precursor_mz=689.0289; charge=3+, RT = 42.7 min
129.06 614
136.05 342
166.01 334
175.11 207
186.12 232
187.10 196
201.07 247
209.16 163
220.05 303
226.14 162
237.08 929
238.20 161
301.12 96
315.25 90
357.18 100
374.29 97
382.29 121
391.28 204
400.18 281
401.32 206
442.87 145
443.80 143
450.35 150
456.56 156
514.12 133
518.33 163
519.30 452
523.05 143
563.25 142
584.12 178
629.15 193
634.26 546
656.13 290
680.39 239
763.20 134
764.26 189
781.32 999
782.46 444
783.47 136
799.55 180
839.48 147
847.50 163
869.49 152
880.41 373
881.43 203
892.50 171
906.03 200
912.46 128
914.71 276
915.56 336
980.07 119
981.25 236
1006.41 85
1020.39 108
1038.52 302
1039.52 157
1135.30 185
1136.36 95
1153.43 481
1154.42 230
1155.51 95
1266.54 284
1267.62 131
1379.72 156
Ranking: {"VHYTGKLIDGTVFDSSVAR": "99%"}
Theoretical neutral mass: 2064.0640 Da
Precursor mass error: +0.4 ppm
Share of listed intensity explained: 52%
Cleavages seen: 12 of 18
Precursor neutral mass: 2064.065 Da
Interpreted peaks: 136.05 (imm(Y)); 175.11 (y1); 201.07 (b3++); 209.16 (a2); 237.08 (b2); 391.28 (y7++ or b7-H2O++); 400.18 (b3); 514.12 (b9++); 519.30 (y5); 634.26 (y6); 656.13 (y18+++); 781.32 (y7); 782.46 (y7 M+1); 880.41 (y8); 881.43 (y8 M+1); 906.03 (y17-H2O++); 912.46 (b8); 1038.52 (y10); 1039.52 (y10 M+1); 1153.43 (y11); 1154.42 (y11 M+1); 1266.54 (y12); 1267.62 (y12 M+1); 1379.72 (y13)

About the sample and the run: Protein cleavage by trypsin. Instrument used: Orbitrap Fusion. Fragmentation used: HCD. Low-resolution MS/MS; allow 0.5 m/z on fragment masses.